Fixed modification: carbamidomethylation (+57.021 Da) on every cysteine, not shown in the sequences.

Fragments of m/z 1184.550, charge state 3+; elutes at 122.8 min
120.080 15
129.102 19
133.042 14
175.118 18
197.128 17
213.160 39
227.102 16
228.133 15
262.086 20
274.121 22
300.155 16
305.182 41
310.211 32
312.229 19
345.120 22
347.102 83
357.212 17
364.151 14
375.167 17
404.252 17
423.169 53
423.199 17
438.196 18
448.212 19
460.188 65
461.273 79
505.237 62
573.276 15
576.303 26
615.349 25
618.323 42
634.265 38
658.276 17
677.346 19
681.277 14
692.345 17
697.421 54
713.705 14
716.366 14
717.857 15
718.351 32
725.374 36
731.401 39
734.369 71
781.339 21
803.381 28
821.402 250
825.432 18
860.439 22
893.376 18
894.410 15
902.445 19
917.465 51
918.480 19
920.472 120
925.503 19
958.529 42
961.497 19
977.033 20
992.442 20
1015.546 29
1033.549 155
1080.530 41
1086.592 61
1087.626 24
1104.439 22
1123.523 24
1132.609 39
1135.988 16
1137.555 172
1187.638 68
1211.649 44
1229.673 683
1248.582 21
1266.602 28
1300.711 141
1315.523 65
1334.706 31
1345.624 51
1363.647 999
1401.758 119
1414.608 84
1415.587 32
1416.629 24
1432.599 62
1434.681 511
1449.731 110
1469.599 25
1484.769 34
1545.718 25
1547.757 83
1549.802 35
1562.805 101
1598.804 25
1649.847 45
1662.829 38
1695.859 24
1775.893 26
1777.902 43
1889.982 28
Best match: YMQPNPENEETVLCADLIAPEGYGEIIGGSER
Estimated probability: 99%
Elemental formula: C152H235N39O55S2; Monoisotopic mass: 3550.6232 Da; Precursor neutral mass: 3550.628 Da
Explained peaks: immonium C(cam) 133.04, y1 175.12, VL internal 213.16, PE internal 227.10, IGG internal 228.13, LC internal 274.12, ADL internal 300.16, CAD internal 347.10, b3 423.17, PNPE internal 438.20, y4 448.21, LCAD internal 460.19, y5 505.24, y6 618.32, b5 634.27, y14^2 717.86, y7 731.40, y8 860.44, y9 917.47, y10 1080.53, y11 1137.56, y12-H2O 1248.58, y12 1266.60, b11-H2O 1315.52, y13-H2O 1345.62, y13 1363.65, b12-H2O 1414.61, b12-NH3 1415.59, b12 1432.60, y14 1434.68, b13 1545.72, y15 1547.76, y17 1775.89

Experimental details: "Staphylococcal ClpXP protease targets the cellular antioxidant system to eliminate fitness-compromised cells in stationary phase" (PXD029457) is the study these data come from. The sample derives from Staphylococcus aureus. The protease here was trypsin. MS/MS acquired on Orbitrap Fusion Lumos.